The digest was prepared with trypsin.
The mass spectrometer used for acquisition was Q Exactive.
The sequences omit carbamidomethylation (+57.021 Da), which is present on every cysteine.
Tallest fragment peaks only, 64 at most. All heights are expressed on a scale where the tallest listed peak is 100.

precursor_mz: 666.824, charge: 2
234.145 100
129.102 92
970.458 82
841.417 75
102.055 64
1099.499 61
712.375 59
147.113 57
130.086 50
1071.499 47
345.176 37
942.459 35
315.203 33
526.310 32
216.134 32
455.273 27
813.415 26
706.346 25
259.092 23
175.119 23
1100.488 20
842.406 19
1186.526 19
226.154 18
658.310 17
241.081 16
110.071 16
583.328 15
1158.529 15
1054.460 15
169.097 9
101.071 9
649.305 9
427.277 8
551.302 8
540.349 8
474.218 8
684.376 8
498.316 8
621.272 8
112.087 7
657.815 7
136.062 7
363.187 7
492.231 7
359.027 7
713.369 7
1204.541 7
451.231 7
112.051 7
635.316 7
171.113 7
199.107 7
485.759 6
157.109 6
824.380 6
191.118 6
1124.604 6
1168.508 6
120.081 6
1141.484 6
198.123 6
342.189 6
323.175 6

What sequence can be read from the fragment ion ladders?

The neutral mass of the precursor (m/z 666.824, 2+) is 1331.633 Da.

y ladder, starting at 19.018 for water plus a proton, read from the C-terminus:
y1 147.113: +128.095 = K
y2 234.145: +87.032 = S
y3 363.187: +129.042 = E
y4 492.231: +129.044 = E
y5 621.272: +129.041 = E
Last y -> MH+ (whole peptide): 711.37 = a gap (residues unknown)

Reading from the N-terminal end, the b series starts at a proton (1.007):
b 342.189: +341.182 = a gap (residues unknown)
b 455.273: +113.084 = L/I
b 526.310: +71.037 = A
b 583.328: +57.018 = G
b 712.375: +129.047 = E
b 841.417: +129.042 = E
b 970.458: +129.041 = E
b 1099.499: +129.041 = E
b 1186.526: +87.027 = S
Whole peptide (MH+, less water) minus the last b ion: 128.10 = K

The steps fix [341.182 Da]LAGEEEESK, where a mass stands for residues that they leave open. Each L may be isoleucine.

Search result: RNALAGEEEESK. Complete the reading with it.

RNA weighs 341.181, for the gap of 341.182.
Calculated mass 1331.632 Da; observed 1331.633 Da.

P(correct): 99%
Peak identities:
Imm-E	102.06
Imm-R-17	112.09
y1-18	129.10
y1-17	130.09
y1	147.11
y2-18	216.13
y2	234.15
internal-EE-18	241.08
internal-EE	259.09
b3	342.19
y3-18	345.18
y3	363.19
a4	427.28
b4	455.27
y4-18	474.22
y4	492.23
a5	498.32
b5	526.31
b6	583.33
y5	621.27
precursor-18^2	657.82
precursor-17^2	658.31
a7	684.38
b7	712.38
b8	841.42
a9	942.46
b9	970.46
b10	1099.50
y11-18	1158.53
b11	1186.53